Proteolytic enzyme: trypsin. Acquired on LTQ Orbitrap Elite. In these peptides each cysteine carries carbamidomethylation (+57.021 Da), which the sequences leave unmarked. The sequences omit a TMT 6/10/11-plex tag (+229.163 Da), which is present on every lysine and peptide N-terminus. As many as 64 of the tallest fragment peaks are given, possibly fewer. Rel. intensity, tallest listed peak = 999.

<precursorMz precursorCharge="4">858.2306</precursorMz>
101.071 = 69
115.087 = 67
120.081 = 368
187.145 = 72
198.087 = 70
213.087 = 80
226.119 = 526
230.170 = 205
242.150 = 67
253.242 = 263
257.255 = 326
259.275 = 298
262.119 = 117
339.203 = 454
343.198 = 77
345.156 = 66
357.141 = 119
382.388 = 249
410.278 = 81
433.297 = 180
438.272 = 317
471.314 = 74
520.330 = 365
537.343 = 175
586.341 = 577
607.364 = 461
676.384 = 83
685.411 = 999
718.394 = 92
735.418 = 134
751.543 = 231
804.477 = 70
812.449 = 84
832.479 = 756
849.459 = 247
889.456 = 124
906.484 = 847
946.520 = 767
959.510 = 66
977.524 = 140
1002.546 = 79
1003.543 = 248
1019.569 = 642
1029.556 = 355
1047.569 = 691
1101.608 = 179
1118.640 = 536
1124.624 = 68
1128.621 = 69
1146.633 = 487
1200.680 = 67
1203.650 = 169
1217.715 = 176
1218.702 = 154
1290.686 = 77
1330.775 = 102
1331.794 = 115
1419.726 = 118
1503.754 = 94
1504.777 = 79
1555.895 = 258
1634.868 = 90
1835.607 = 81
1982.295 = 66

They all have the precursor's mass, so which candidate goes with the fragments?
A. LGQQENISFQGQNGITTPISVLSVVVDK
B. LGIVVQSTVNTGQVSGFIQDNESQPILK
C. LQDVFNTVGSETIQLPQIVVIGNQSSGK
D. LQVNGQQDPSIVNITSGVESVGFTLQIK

Selected: C, LQDVFNTVGSETIQLPQIVVIGNQSSGK. Ion matches (b and y): 1 for A, 0 for B, 21 for C and 1 for D.

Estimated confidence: 99%
Assignments:
- y(2), 433.297
- y(3), 520.330
- y(4), 607.364
- y(5), 735.418
- y(6), 849.459
- y(7), 906.484
- y(8), 1019.569
- y(9), 1118.640
- y(10), 1217.715
- y(11), 1330.775
- y(13), 1555.895
- b(2), 471.314
- b(3), 586.341
- b(4), 685.411
- b(5), 832.479
- b(6), 946.520
- b(7), 1047.569
- b(8), 1146.633
- b(9), 1203.650
- b(10), 1290.686
- b(11), 1419.726
- y(5)-NH3, 718.394
- y(7)-NH3, 889.456
- y(8)-NH3, 1002.546
- y(9)-NH3, 1101.608
- y(10)-NH3, 1200.680
- b(7)-H2O, 1029.556
- b(8)-H2O, 1128.621
- b(12)-NH3, 1503.754
- a(5), 804.477
- internal PQ, 226.119
- internal IQ, 242.150
- internal FN, 262.119
- internal QLP, 339.203
- internal TIQ, 343.198
- internal PQIV, 438.272
- internal PQIVV, 537.343
- imm Q, 101.071
- imm F, 120.081
- tag ion, 230.170